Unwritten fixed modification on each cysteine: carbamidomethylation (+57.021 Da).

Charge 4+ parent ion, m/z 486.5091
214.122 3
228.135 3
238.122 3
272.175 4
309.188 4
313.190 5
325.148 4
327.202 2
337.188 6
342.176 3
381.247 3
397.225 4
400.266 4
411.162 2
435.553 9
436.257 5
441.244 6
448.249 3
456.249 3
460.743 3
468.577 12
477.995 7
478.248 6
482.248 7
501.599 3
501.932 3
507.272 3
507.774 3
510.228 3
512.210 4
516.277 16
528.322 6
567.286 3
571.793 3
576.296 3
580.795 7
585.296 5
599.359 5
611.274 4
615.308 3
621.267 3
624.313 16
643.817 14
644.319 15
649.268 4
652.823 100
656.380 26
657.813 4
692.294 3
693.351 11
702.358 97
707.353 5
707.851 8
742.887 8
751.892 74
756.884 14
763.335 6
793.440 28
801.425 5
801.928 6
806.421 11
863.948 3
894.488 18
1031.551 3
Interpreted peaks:
- y2, 272.175
- y3, 400.266
- y4, 528.322
- y5, 599.359
- y6, 656.380
- y7, 793.440
- y7++, 397.225
- y8, 894.488
- y9, 1031.551
- y9++, 516.277
- y10++, 580.795
- y11++, 624.313
- y12++, 652.823
- y12+++, 435.553
- y13++, 702.358
- y13+++, 468.577
- y14++, 751.892
- y14+++, 501.599
- y15++, 801.425
- b2, 228.135
- b3, 342.176
- b4, 441.244
- b12++, 644.319
- y9-H2O++, 507.272
- y10-H2O++, 571.793
- y11-H2O++, 615.308
- y12-H2O++, 643.817
- y13-H2O++, 693.351
- y14-H2O++, 742.887
- b3-NH3, 325.148
- b11-NH3++, 567.286
- precursor-NH3++++, 482.248
- internal LNV, 327.202
- internal GSEH, 411.162
- y14+++ isotope, 501.932
- y9-H2O++ isotope, 507.774
- y15++ isotope, 801.928
Likeliest peptide: NLNVVVGSEHTHGAQKPR, probability 0.99
Modified residues: none
Monoisotopic mass: 1942.0133 Da
Precursor error: -3.1 ppm
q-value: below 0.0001
Precursor neutral mass: 1942.007 Da
Order not shown by the fragments: N1-L2, P17-R18

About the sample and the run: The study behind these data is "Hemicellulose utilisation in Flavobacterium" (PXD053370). In terms of species, the sample is from Flavobacterium sp. F52. Recorded for this sample: strain: DSM2064 (UW101); material: whole cells; medium: minimal A medium with xyloglucan. Peptides were produced with trypsin as the protease. Mass spectrometer: Orbitrap Fusion.